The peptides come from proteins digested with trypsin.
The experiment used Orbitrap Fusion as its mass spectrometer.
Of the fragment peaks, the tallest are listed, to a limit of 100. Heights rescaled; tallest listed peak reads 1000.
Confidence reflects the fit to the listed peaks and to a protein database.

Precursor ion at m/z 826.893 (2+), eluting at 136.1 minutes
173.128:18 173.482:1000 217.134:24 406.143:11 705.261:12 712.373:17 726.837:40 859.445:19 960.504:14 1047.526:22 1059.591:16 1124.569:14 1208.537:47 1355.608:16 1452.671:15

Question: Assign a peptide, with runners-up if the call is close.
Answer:
1. TVPFC[Carboxymethyl]STFAAFFTR - 99%

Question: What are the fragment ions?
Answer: 712.373 y6, 859.445 y7, 960.504 y8, 1047.526 y9, 1208.537 y10, 1355.608 y11, 1452.671 y12, 726.837 y12²⁺, 173.128 a2

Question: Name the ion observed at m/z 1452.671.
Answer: Ion: y12. m/z: 1452.671. Corresponds to the last 12 residues (PFCSTFAAFFTR), charge 1+.

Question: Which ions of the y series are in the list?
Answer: y6, y7, y8, y9, y10, y11 and y12.

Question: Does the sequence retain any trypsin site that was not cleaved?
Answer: There are none.

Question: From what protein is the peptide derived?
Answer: Transketolase (TKT, A0A8D2BKD7), residues 494 to 507; number of other genes with the same peptide: 3.